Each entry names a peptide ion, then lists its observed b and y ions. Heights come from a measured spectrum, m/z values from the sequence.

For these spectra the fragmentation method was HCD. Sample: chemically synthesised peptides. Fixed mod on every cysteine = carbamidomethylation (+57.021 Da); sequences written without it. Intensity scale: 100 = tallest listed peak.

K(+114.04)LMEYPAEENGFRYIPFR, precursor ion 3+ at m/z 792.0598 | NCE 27
175.1190 2 y1
356.2292 10 b2
419.2401 2 y3
487.2697 9 b3
585.3143 4 y9^2
616.3123 4 b4
649.8356 3 y10^2
749.8755 2 y12^2
779.3756 6 b5
798.4019 50 y13^2
879.9335 33 y14^2
944.4548 34 y15^2
1009.9751 100 y16^2
1066.5171 16 y17^2

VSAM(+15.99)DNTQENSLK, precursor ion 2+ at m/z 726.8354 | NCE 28
147.1128 25 y1
187.1077 17 b2
258.1448 17 b3
260.1969 17 y2
347.2289 23 y3
405.1802 18 b4
461.2718 30 y4
520.2072 11 b5
590.3144 35 y5
598.2666 44 y10^2
633.7852 54 y11^2
677.3012 35 y12^2
718.3730 40 y6
735.2978 3 b7
819.4207 45 y7
863.3564 3 b8
933.4636 45 y8
992.3989 3 b9
1048.4906 100 y9
1106.4419 2 b10
1193.4739 3 b11
1195.5260 31 y10
1266.5631 20 y11
1306.5580 2 b12
1353.5951 12 y12

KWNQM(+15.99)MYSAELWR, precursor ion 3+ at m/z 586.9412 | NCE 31
158.0944 2 b2^2
175.1190 18 y1
279.1452 7 b4^2
352.6629 38 b5^2
361.1983 14 y2
429.2245 2 b3
474.2823 26 y3
543.2308 2 b8^2
557.2831 17 b4
603.3250 40 y4
674.3621 40 y5
704.3185 28 b5
761.3940 100 y6
835.3589 34 b6
924.4574 31 y7
998.4222 5 b7
1055.4979 7 y8
1085.4543 2 b8
1156.4915 2 b9
1285.5341 2 b10

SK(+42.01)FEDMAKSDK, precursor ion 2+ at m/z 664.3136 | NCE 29
147.1128 19 y1
258.1448 74 b2
262.1397 2 y2
349.1718 15 y3
405.2133 16 b3
477.2667 12 y4
535.7448 4 y9^2
548.3038 7 y5
620.7975 10 y10^2
649.2828 3 b5
679.3444 13 y6
794.3713 19 y7
923.4139 32 y8
1070.4823 100 y9
1181.5143 3 b10

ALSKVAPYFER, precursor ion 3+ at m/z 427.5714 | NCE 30
175.1190 33 y1
185.1284 21 b2
226.1186 6 y3^2
285.6841 2 b6^2
304.1616 23 y2
334.2105 3 b7^2
356.1767 25 y5^2
391.6952 2 y6^2
400.2554 3 b4
451.2299 100 y3
499.3239 14 b5
505.2769 6 y8^2
548.7929 11 y9^2
570.3610 47 b6
605.3350 2 y10^2
614.2933 63 y4
667.4138 3 b7
711.3461 87 y5
782.3832 65 y6
830.4771 3 b8
881.4516 57 y7

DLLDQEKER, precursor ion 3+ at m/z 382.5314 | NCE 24
175.1190 3 y1
229.1183 11 b2
304.1616 2 y2
345.1825 9 y5^2
402.6960 37 y6^2
432.2565 4 y3
459.2380 100 y7^2
515.7800 3 y8^2
561.2991 7 y4
689.3577 6 y5
804.3846 6 y6

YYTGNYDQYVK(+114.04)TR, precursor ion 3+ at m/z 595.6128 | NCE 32
175.1190 14 y1
276.1666 31 y2
309.1901 5 y4^2
327.1339 21 b2
390.7218 2 y5^2
428.1816 6 b3
485.2031 2 b4
518.3045 91 y3
593.7962 3 y8^2
599.2460 10 b5
617.3729 100 y4
729.8522 6 y11^2
762.3093 4 b6
780.4363 91 y5
877.3363 5 b7
908.4948 37 y6
1005.3948 5 b8
1023.5218 46 y7
1186.5851 15 y8
1300.6281 3 y9
1357.6495 5 y10

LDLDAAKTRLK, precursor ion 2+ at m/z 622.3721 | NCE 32
147.1128 7 y1
229.1183 61 b2
260.1969 5 y2
323.2239 2 y5^2
342.2024 6 b3
358.7425 5 y6^2
394.2610 28 y7^2
416.2980 7 y3
451.7745 32 y8^2
457.2293 15 b4
492.7773 14 b9^2
508.3166 100 y9^2
517.3456 40 y4
528.2664 5 b5
549.3193 8 b10^2
565.8300 57 y10^2
599.3035 4 b6
645.4406 51 y5
716.4777 67 y6
787.5148 71 y7
902.5418 63 y8
984.5472 7 b9
1015.6259 25 y9
1130.6528 12 y10